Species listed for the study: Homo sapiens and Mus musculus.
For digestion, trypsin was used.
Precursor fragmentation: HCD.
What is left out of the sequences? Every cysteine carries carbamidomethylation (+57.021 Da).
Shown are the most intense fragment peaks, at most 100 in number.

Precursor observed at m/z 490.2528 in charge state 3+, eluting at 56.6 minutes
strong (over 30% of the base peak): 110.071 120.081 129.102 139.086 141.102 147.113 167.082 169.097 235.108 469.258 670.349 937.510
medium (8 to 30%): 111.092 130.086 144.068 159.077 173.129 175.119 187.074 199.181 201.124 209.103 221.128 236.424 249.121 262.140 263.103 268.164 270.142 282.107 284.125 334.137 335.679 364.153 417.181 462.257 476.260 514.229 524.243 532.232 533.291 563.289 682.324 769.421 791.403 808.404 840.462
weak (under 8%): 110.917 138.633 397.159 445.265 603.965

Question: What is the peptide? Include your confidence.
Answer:
1. PADFTPAVHASLDK (confidence 99%)

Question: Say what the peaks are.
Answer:
y1: 147.113
y2: 262.140
y4: 462.257
y5: 533.291
y6: 670.349
y6++: 335.679
y7: 769.421
y8: 840.462
y9: 937.510
y9++: 469.258
b2: 169.097
b3: 284.125
y1-H2O: 129.102
y1-NH3: 130.086
b5-H2O: 514.229
b7-H2O: 682.324
a2: 141.102
AS internal: 159.077
SL-CO internal: 173.129
SL internal: 201.124
HA internal: 209.103
FT-CO internal: 221.128
DF-CO internal: 235.108
FT internal: 249.121
DF internal: 263.103
PAV internal: 268.164
TPA internal: 270.142
ADF internal: 334.137
PAVHA internal: 476.260
PAVHAS internal: 563.289
imm(H): 110.071
imm(F): 120.081

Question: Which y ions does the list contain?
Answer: y1, y2, y4, y5, y6, y7, y8 and y9.

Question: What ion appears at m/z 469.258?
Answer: mz=469.258; ion=y9++; description=the last 9 residues (PAVHASLDK), charge 2+

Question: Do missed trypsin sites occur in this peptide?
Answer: The peptide contains none.

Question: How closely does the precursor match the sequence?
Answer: theoretical_mz=490.2525; error=+0.5 ppm.